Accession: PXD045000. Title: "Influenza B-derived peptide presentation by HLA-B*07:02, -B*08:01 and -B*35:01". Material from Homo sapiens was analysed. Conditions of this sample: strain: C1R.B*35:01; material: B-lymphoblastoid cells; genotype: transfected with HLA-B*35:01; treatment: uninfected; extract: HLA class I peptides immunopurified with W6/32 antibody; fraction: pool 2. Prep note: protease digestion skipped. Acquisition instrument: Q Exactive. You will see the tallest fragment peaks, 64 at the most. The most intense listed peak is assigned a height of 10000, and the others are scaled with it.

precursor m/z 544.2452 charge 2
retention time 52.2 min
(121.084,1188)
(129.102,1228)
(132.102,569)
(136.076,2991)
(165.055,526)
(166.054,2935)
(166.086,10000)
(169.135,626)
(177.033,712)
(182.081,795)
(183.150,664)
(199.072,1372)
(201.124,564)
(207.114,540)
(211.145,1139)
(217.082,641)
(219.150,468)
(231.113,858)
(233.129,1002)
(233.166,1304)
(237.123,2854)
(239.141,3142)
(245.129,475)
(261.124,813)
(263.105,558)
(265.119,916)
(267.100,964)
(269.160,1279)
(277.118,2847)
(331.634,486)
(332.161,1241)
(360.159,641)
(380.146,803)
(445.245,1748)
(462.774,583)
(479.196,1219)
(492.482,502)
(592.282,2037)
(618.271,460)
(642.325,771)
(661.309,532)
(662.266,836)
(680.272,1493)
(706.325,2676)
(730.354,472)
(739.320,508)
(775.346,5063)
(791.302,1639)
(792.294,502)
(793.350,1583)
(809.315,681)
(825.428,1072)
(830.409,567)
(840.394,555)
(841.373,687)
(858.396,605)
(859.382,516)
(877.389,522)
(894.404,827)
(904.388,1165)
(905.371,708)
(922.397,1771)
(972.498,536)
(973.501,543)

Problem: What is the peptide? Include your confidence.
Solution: LPYAM[Oxidation]NSEF (prob. 98%)

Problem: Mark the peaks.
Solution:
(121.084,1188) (n/a)
(129.102,1228) (n/a)
(132.102,569) (n/a)
(136.076,2991) (imm. Y)
(165.055,526) (n/a)
(166.054,2935) (n/a)
(166.086,10000) (y1)
(169.135,626) (n/a)
(177.033,712) (n/a)
(182.081,795) (n/a)
(183.150,664) (a2)
(199.072,1372) (SE-H2O internal)
(201.124,564) (n/a)
(207.114,540) (n/a)
(211.145,1139) (b2)
(217.082,641) (SE internal)
(219.150,468) (n/a)
(231.113,858) (n/a)
(233.129,1002) (PY-CO internal)
(233.166,1304) (n/a)
(237.123,2854) (n/a)
(239.141,3142) (n/a)
(245.129,475) (n/a)
(261.124,813) (PY internal)
(263.105,558) (n/a)
(265.119,916) (n/a)
(267.100,964) (n/a)
(269.160,1279) (n/a)
(277.118,2847) (y2-H2O)
(331.634,486) (n/a)
(332.161,1241) (PYA internal)
(360.159,641) (n/a)
(380.146,803) (n/a)
(445.245,1748) (b4)
(462.774,583) (n/a)
(479.196,1219) (PYAM[Oxidation] internal)
(492.482,502) (n/a)
(592.282,2037) (b5)
(618.271,460) (n/a)
(642.325,771) (b6-CH4SO)
(661.309,532) (n/a)
(662.266,836) (n/a)
(680.272,1493) (PYAM[Oxidation]NS internal)
(706.325,2676) (b6)
(730.354,472) (n/a)
(739.320,508) (n/a)
(775.346,5063) (b7-H2O)
(791.302,1639) (n/a)
(792.294,502) (n/a)
(793.350,1583) (b7)
(809.315,681) (n/a)
(825.428,1072) (n/a)
(830.409,567) (n/a)
(840.394,555) (n/a)
(841.373,687) (n/a)
(858.396,605) (b8-CH4SO)
(859.382,516) (n/a)
(877.389,522) (n/a)
(894.404,827) (a8)
(904.388,1165) (b8-H2O)
(905.371,708) (b8-NH3)
(922.397,1771) (b8)
(972.498,536) (n/a)
(973.501,543) (n/a)

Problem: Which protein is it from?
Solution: Vesicle-associated membrane protein 7 (VAMP7, P51809), residues 98 to 106.

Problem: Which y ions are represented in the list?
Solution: y1.

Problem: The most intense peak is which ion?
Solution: m/z 166.086 corresponds to y1, i.e. the last residue (F), charge 1+.

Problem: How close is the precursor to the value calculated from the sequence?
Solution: The calculated m/z comes out at 544.2419, for an error of +6.1 ppm.